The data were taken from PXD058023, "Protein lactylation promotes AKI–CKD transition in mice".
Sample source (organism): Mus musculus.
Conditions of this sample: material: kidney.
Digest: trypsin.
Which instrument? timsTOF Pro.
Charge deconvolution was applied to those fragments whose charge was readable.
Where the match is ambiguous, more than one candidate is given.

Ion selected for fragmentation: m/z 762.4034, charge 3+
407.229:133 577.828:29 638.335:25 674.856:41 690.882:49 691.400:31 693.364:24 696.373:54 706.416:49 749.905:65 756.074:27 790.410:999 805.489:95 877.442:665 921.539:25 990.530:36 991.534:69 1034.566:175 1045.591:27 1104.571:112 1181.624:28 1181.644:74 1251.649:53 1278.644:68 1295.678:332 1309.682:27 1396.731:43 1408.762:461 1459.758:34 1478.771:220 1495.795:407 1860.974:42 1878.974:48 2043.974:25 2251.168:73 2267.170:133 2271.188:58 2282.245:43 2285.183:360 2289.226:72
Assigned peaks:
407.229  y3
693.364  y6
696.373  b11-17^2+
790.410  y7
805.489  b6
877.442  y8
990.530  y9
1034.566  b8
1104.571  y10
1181.624  b9
1251.649  y11
1278.644  b10-17
1295.678  b10
1408.762  b11
1478.771  b12-17
1495.795  b12
1860.974  b16-18
1878.974  b16
2285.183  precursor
Peptide: LHLQK(+86.04)VNDFNLSPGTQPYK [0.85]
Mods: hydroxyisobutyrylation on K5
Precursor mass error: +1.4 ppm
Share of listed intensity explained: 81%
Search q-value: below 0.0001
Residues the ladder does not order: L1-V6, N7-D8, G14-Q16, P17-K19